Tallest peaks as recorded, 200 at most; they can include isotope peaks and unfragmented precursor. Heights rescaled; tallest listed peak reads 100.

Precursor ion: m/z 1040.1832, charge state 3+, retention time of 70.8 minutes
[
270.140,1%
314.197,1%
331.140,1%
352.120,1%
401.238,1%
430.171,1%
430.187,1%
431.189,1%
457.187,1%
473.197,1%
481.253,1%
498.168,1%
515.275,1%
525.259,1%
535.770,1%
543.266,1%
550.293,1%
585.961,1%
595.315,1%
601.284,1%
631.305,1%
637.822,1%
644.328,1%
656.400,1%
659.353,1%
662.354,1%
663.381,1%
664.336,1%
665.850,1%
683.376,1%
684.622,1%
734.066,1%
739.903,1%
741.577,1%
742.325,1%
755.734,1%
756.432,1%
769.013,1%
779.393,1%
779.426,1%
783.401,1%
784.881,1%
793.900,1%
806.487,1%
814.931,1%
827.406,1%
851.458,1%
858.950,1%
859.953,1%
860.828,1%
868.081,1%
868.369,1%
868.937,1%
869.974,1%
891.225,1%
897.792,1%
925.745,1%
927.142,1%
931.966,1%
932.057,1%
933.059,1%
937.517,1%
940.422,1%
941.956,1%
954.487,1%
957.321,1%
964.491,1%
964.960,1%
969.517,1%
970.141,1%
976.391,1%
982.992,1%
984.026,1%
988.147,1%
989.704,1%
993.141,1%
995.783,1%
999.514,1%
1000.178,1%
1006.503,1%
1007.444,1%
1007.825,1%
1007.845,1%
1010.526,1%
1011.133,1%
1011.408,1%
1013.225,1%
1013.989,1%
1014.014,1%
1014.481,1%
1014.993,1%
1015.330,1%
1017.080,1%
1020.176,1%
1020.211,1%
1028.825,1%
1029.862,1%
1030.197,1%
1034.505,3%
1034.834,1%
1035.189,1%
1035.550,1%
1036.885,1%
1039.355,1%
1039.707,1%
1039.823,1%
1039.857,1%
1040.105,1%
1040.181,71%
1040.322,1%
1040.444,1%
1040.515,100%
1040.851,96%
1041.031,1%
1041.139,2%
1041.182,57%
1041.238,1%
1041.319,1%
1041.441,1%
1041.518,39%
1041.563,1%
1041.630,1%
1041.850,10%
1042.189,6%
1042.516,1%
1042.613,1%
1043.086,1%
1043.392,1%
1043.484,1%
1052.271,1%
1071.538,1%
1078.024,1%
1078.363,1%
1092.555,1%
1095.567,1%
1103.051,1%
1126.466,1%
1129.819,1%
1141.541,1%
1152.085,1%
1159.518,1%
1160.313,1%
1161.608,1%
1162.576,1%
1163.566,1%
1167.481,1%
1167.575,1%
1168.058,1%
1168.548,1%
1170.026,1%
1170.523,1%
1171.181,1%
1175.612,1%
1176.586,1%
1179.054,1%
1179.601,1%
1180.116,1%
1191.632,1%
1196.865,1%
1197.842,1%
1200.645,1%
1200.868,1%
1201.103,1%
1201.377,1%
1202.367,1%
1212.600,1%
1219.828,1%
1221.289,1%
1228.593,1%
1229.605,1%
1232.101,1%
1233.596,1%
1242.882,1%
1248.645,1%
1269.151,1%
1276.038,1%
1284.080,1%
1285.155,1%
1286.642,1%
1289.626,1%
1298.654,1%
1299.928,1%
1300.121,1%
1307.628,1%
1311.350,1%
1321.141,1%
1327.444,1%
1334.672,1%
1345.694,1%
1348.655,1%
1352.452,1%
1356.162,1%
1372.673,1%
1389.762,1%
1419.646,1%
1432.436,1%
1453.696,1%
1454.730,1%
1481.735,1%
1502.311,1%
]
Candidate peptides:
#1 (cam)-VGTDLLEEEITKFEEHVQSVDIAAFNK (25%)
Observed mass: 3117.528 Da
Fragment assignments: b4 = 430.187, b5-H2O = 525.259, b5 = 543.266, y5 = 550.293, y6 = 663.381, y14-H2O 2+ = 784.881, y14 2+ = 793.900, y9 = 964.491, b17 2+ = 1014.014, precursor-NH3 3+ = 1034.505, precursor-NH3 3+ iso1 = 1034.834, precursor 3+ = 1040.181, precursor 3+ iso1 = 1040.515, precursor 3+ iso2 = 1040.851, precursor 3+ iso3 = 1041.182, b9 = 1043.484, b18 2+ = 1078.024, y10 = 1092.555, y19 2+ = 1103.051, b20-NH3 2+ = 1162.576, y20 2+ = 1167.575, y11 = 1191.632, b21 2+ = 1228.593, y21 2+ = 1232.101, b22 2+ = 1285.155, b24 2+ = 1356.162, y26 2+ = 1481.735

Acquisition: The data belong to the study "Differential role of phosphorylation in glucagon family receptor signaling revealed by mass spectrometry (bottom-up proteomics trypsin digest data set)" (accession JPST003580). Species: Homo sapiens. Experimental condition: strain: FreeStyle 293-F; material: cells; treatment: GIP (1-42); dose: 1 µM; time: 10 min. The peptides come from proteins digested with trypsin.